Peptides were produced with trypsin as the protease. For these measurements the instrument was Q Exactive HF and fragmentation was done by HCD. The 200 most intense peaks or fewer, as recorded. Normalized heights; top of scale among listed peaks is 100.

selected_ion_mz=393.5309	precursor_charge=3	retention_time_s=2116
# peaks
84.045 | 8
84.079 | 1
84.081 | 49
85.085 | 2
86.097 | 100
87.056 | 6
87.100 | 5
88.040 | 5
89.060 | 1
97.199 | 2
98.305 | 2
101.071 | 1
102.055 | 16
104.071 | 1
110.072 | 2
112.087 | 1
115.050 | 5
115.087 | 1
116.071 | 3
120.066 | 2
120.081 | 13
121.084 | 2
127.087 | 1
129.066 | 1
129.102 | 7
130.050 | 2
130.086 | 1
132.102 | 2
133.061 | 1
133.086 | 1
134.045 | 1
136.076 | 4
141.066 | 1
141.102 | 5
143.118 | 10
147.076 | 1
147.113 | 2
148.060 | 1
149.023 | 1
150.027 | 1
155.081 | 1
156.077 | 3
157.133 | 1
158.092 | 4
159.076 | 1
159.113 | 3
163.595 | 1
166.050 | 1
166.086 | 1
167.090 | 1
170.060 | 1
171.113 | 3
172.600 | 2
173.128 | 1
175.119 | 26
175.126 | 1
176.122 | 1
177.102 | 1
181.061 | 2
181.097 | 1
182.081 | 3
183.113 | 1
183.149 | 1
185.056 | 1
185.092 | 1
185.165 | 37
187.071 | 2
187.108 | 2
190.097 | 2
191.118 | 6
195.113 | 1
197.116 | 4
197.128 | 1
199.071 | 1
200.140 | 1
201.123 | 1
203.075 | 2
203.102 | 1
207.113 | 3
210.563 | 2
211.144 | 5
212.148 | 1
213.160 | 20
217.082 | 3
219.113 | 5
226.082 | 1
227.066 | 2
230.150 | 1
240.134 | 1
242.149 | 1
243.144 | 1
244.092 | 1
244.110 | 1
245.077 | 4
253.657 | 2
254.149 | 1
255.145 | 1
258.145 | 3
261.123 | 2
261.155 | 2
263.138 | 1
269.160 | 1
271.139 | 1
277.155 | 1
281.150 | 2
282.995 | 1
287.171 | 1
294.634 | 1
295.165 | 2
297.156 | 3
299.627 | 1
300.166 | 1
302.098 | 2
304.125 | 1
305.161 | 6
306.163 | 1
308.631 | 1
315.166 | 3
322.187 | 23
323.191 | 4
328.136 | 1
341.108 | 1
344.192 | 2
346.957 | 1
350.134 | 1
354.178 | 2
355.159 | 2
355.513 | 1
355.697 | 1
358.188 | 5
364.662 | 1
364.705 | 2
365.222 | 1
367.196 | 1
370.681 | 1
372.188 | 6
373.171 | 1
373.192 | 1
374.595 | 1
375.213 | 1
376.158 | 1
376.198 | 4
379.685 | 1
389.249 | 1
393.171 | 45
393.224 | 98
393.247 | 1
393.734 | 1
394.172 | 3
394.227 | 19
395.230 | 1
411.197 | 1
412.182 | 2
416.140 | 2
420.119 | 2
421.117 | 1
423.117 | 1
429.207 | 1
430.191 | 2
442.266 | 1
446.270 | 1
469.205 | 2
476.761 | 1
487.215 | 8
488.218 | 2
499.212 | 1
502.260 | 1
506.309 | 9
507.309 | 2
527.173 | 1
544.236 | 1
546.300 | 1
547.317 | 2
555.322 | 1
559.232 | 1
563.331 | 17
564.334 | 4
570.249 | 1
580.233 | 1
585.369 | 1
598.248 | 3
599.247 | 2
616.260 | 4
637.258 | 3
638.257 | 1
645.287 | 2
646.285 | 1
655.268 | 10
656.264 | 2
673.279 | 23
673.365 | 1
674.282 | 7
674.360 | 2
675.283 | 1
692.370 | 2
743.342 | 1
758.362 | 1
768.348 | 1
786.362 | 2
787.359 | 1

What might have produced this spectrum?
K[+114.0429]EDEGIAFR - confident, 99%

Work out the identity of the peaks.
86.097 = imm(L/I); 175.119 = y1; 322.187 = y2; 673.279 = b5; 563.331 = y5; 102.055 = imm(E); 120.081 = imm(F); 655.268 = b5-H2O; 143.118 = internal-GI-CO; 506.309 = y4; 84.045 = imm(E-H2O); 487.215 = b3; 674.282 = b5 isotope; 191.118 = internal-AF-CO; 372.188 = b2; 305.161 = y2-NH3; 88.040 = imm(D); 87.100 = imm(L/I) isotope; 219.113 = internal-AF; 245.077 = internal-ED; 564.334 = y5 isotope; 197.116 = y3 2+; 616.260 = b4; 376.198 = y3-NH3; 158.092 = y1-NH3; 323.191 = y2 isotope; 598.248 = b4-H2O; 171.113 = internal-GI; 217.082 = internal-ED-CO; 469.205 = b3-H2O; 645.287 = a5; 786.362 = b6; 488.218 = b3 isotope; 354.178 = b2-H2O; 344.192 = a2; 187.071 = internal-EG; 692.370 = y6; 507.309 = y4 isotope; 302.098 = internal-DEG; 253.657 = y4 2+; 227.066 = internal-ED-H2O; 355.159 = b2-NH3; 121.084 = imm(F) isotope; 674.360 = y6-H2O; 599.247 = b4-H2O isotope; 176.122 = y1 isotope; 112.087 = imm(R-NH3); 429.207 = b7 2+; 768.348 = b6-H2O; 242.149 = internal-GIA; 787.359 = b6 isotope; 159.076 = internal-EG-CO; 308.631 = b4 2+; 546.300 = y5-NH3; 244.110 = b3 2+; 373.192 = b2 isotope; 306.163 = y2-NH3 isotope; 675.283 = b5 2nd isotope; 375.213 = y3-H2O; 299.627 = b4-H2O 2+; 646.285 = a5 isotope; 328.136 = b5-H2O 2+

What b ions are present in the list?
b2, b3, b4, b5, b6 and b7.

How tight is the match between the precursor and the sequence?
Using the theoretical m/z of 393.5315, one obtains an error of -1.6 ppm.

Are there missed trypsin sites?
Missed cleavages: none.